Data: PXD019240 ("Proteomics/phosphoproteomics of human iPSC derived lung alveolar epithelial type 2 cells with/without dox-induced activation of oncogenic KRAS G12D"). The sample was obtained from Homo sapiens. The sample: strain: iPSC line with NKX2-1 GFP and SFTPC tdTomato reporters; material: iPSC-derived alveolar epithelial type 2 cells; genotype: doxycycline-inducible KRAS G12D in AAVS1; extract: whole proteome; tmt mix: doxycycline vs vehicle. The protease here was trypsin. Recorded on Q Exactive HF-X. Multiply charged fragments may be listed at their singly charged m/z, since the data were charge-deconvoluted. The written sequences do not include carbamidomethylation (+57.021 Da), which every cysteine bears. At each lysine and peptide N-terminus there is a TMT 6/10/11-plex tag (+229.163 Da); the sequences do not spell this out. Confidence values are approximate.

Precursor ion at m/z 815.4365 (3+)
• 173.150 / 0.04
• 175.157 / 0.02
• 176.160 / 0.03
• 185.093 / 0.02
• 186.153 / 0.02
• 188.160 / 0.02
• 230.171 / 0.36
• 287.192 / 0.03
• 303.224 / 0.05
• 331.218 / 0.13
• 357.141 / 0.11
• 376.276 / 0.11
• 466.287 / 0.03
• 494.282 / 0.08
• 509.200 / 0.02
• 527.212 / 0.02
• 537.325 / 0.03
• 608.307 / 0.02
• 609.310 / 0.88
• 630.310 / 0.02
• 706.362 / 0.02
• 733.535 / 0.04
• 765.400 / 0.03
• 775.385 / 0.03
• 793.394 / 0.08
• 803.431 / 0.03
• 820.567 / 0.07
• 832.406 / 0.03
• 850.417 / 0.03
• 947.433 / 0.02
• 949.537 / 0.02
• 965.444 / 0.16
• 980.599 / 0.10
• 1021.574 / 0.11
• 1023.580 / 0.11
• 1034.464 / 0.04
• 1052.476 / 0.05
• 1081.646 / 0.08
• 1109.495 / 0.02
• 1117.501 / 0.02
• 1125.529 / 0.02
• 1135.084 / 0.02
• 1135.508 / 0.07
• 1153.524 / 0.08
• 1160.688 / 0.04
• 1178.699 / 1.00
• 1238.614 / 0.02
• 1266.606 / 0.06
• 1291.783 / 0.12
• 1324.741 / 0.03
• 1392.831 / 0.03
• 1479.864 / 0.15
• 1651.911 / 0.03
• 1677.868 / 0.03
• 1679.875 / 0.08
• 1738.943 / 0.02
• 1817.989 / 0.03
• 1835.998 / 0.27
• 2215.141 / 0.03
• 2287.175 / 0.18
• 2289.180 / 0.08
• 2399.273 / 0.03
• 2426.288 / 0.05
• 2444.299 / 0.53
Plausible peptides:
- TYDPSGDSTLPTCSKK (prob. 0.99)
Elemental formula: C97[13C]12H177N22[15N]3O35S
Monoisotopic mass: 2443.2873 Da
Intensity explained: 82%
Bonds covered: 15 of 15
Protein match: Nucleolar protein 58 (NOP58, Q9Y2X3)
Residues the ladder does not order: none
What each peak is:
185.093 internal-PS
230.171 cleaved tag
303.224 a1
331.218 b1
357.141 internal-DPSG
376.276 y1
466.287 a2
494.282 b2
609.310 b3
706.362 b4
733.535 y2
765.400 a5
775.385 b5-H2O
793.394 b5
803.431 internal-PTCSK
820.567 y3
832.406 b6-H2O
850.417 b6
947.433 b7-H2O
965.444 b7
980.599 y4
1034.464 b8-H2O
1052.476 b8
1081.646 y5
1125.529 a9
1135.508 b9-H2O
1153.524 b9
1160.688 y6-H2O
1178.699 y6
1238.614 a10
1266.606 b10
1291.783 y7
1392.831 y8
1479.864 y9
1651.911 y11
1738.943 y12
1817.989 y13-H2O
1835.998 y13
2444.299 parent